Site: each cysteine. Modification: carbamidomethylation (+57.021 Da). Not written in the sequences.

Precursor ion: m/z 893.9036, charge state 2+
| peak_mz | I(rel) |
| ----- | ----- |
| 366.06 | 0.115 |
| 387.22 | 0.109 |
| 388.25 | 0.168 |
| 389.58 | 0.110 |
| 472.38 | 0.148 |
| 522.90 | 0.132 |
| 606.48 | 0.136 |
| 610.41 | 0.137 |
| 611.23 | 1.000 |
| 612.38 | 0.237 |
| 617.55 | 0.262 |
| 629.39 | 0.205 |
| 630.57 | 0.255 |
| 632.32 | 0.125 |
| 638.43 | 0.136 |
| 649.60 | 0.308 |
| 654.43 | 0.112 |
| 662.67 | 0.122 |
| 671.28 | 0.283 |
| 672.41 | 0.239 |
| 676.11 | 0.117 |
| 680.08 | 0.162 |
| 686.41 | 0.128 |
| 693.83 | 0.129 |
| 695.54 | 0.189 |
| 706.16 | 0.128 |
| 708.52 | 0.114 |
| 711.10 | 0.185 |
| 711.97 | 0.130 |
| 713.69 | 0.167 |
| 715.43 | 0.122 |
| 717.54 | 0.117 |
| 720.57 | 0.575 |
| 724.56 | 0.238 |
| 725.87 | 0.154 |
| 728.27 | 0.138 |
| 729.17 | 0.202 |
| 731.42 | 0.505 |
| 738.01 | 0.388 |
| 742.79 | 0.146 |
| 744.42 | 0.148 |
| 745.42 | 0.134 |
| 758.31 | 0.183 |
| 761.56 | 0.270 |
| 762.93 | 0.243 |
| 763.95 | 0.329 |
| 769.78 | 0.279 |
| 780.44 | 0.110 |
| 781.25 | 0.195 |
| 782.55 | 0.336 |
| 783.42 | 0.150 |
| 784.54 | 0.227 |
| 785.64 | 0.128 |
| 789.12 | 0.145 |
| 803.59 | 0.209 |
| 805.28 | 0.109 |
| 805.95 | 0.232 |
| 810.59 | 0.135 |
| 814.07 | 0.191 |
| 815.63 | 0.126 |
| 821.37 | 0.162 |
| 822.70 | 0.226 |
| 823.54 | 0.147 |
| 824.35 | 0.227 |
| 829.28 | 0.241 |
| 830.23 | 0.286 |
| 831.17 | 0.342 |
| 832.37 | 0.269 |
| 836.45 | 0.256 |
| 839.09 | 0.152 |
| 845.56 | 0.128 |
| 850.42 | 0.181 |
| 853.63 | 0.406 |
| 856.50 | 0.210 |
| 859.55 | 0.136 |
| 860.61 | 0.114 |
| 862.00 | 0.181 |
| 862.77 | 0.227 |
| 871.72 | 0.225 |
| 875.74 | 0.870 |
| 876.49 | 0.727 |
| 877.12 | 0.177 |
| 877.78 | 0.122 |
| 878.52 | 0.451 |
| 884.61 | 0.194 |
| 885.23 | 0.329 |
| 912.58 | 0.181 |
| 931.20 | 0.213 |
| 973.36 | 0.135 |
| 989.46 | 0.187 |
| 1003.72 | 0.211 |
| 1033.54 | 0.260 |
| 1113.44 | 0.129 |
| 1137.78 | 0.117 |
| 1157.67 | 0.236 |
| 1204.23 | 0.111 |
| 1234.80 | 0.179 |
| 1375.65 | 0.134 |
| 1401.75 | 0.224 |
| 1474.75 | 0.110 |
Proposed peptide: DASINESTGKPQM[Oxidation]VMY (confidence 95%)
Modifications: oxidation on M13
Calculated monoisotopic mass: 1785.7913 Da
Error: +0.7 ppm
Bond coverage: 5 of 15
Neutral mass: 1785.793 Da
Residues whose order the peaks leave open: D1-I4, N5-E6, S7-G9, K10-M13, M15-Y16
Marked peaks: 912.58 = y7 | 1157.67 = y10 | 387.22 = b4 | 1375.65 = b13 | 1474.75 = b14 | 738.01 = b14++ | 885.23 = prec-H2O++

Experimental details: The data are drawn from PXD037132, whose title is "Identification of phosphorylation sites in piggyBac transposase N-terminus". The sample is from Homo sapiens. Sample details: material: purified piggyBac transposase (excised gel band); extract: in-gel AspN digest. Instrument = LTQ Orbitrap Velos. Fragments were measured at unit resolution, so match them within 0.5 m/z.